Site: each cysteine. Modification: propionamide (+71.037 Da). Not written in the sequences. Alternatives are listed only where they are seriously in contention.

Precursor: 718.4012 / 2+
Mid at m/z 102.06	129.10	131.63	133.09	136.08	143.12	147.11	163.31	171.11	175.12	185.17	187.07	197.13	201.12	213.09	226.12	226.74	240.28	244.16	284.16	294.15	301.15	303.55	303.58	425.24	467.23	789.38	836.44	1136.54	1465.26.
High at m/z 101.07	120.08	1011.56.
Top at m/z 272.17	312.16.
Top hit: DPVIPGILFPDPR
Match confidence: 0.90
Alternative assignments: -
Mods: none | Theoretical neutral mass: 1434.7871 Da | Error: +0.5 ppm | Share of listed intensity explained: 63% | Cleavages seen: 5 of 12 | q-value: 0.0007 | Protein match: Transforming growth factor beta receptor type 3 (TGFBR3, A0A3Q1M0W4) | Organism: Bos taurus | Measured neutral mass: 1434.788 Da
Peak labels:
120.08 → Imm-F
143.12 → internal GI-CO
171.11 → internal GI
175.12 → y1
197.13 → internal PV
213.09 → b2
272.17 → y2
284.16 → a3
294.15 → b3-H2O
312.16 → b3
425.24 → b4
467.23 → y4-NH3
1011.56 → y9

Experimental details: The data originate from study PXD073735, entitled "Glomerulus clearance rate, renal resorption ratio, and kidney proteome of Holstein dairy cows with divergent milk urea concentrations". Source organism: Bos taurus. The study asks why Holstein dairy cows with high milk urea concentrations have lower renal clearance of urea, uric acid and creatinine. It compares renal clearance and the kidney cortex and medulla proteome of 9 high-milk-urea cows with 9 low-milk-urea cows kept on the same diet. Sample conditions: strain: German Holstein; material: kidney cortex and medulla; medium: total mixed ration, 15% crude protein. Peptides were produced with trypsin as the protease. MS used: Q Exactive HF.